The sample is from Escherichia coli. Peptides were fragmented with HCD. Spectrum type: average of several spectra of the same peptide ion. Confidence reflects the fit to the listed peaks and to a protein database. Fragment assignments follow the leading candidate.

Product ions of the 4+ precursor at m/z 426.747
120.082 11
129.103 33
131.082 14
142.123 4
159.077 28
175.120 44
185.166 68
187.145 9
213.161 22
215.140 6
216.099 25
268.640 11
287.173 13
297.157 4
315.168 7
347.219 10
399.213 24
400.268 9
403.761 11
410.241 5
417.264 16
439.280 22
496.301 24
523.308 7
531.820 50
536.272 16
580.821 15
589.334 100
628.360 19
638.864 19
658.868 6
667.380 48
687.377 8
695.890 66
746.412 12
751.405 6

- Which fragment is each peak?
    175.120 y(1) +R
  400.268 y(3) +PK
  347.219 y(5)(2+) +HR
  403.761 y(6)(2+) +L
  439.280 y(7)(2+) +A
  496.301 y(8)(2+) +N
  531.820 y(9)(2+) +A
  589.334 y(10)(2+) +D
  638.864 y(11)(2+) +V
  667.380 y(12)(2+) +G
  695.890 y(13)(2+) +G
  746.412 y(14)(2+) +T
  213.161 b(2) +VL
  523.308 y(9)-NH3(2+)
  580.821 y(10)-NH3(2+)
  658.868 y(12)-NH3(2+)
  687.377 y(13)-NH3(2+)
  410.241 b(5)-H2O
  185.166 a(2)
  131.082 int TG-CO
  159.077 int TG
  187.145 int LT-CO
  215.140 int LT
  216.099 int TGG
  315.168 int TGGV

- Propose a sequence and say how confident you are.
  VLTGGVDANALHRPKR
Probability correct: 0.99

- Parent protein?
  Transcription termination factor Rho (rho, P0AG30), residues 284 to 299.